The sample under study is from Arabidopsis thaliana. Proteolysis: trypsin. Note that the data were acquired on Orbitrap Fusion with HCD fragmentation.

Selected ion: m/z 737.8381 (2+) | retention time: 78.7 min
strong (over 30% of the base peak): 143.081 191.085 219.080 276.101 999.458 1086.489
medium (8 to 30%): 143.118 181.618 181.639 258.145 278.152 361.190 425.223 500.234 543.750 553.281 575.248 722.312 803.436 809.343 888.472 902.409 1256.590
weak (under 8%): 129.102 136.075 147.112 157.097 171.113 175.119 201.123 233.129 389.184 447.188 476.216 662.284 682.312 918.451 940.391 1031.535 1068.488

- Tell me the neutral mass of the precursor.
  Applying (m/z − 1.00728) × 2 yields 1473.662 Da.

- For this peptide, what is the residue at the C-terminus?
  K, that is, lysine.

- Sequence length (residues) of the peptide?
  The peptide has 13 residues.

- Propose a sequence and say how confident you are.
  * SMGISPYGEQFMK (0.99)

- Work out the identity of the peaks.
  129.10: y(1)-H2O
136.08: imm(Y)
143.12: internal GI-CO
147.11: y(1)
171.11: internal GI
191.09: a(2)
201.12: internal IS
219.08: b(2)
258.15: internal GIS
276.10: b(3)
278.15: y(2)
361.19: a(4)
389.18: b(4)
425.22: y(3)
447.19: internal PYGE
476.22: b(5)
500.23: y(8)++
543.75: y(9)++
553.28: y(4)
575.25: internal PYGEQ
682.31: y(5)
722.31: y(6)-NH3
902.41: y(7)
999.46: y(8)
1068.49: y(9)-H2O
1086.49: y(9)
1256.59: y(11)

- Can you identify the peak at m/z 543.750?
  The peak at m/z 543.750 belongs to y(9)++, i.e. the last 9 residues (SPYGEQFMK), charge 2+.

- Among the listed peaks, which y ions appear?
  y1, y2, y3, y4, y5, y7, y8, y9 and y11.